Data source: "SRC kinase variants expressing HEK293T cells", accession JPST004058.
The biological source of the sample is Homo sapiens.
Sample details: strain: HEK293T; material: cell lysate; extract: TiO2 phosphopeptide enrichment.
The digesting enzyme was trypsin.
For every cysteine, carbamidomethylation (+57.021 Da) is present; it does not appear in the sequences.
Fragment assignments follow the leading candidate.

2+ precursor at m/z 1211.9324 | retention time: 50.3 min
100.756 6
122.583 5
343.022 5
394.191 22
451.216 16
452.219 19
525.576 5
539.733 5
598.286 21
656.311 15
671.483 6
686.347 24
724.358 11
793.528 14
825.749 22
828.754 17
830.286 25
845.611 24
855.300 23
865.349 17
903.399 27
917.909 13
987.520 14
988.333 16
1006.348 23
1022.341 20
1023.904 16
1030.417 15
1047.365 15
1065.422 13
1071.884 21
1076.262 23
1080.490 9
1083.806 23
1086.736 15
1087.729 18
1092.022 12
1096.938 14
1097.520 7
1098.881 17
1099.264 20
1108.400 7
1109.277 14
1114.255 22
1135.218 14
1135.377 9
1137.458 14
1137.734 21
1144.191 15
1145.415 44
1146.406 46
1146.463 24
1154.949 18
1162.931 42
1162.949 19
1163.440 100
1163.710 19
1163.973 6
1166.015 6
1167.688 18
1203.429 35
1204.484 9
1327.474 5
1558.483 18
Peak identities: 394.191 y3, 451.216 y4, 598.286 y5, 686.347 b6, 1006.348 b17-H2O(2+), 1030.417 y9, 1071.884 b18(2+), 1145.415 b19(2+), 1162.949 prec-H3PO4(2+), 1203.429 prec-NH3(2+)
Peptide: VEAKEES(+79.97)EES(+79.97)DEDMGFGLFD (confidence 0.90)
PTMs: phosphorylation on S7 and phosphorylation on S10
Formula: C95H141N21O47P2S
Monoisotopic mass: 2421.8485 Da
Explained intensity: 20%
Bond coverage: 7 of 19
Residues whose order the peaks leave open: V1-E6, S7-D11, E12-G15